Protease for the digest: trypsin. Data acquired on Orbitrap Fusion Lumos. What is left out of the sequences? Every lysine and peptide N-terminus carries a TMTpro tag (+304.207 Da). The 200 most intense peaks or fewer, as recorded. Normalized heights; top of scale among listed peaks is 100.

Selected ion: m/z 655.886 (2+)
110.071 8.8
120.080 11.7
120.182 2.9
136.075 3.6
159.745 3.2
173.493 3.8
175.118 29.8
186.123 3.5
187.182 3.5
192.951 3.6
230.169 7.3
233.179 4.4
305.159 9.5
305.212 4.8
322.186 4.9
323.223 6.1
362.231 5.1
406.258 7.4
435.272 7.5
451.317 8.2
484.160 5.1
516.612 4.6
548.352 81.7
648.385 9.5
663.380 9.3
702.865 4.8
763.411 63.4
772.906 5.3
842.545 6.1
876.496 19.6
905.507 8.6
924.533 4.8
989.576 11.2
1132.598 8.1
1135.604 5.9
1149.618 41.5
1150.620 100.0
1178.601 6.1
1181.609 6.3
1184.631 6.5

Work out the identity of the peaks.
548.352 is y4, 763.411 is b4, 175.118 is y1, 876.496 is b5, 120.080 is immonium F, 989.576 is b6, 305.159 is y2-NH3, 648.385 is b3, 663.380 is y5, 905.507 is y7, 435.272 is y3, 406.258 is b1, 322.186 is y2, 305.212 is tag ion

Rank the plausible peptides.
TLEDILFR
Est. probability: 99%
Other possibilities: none close

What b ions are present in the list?
b1, b3, b4, b5 and b6.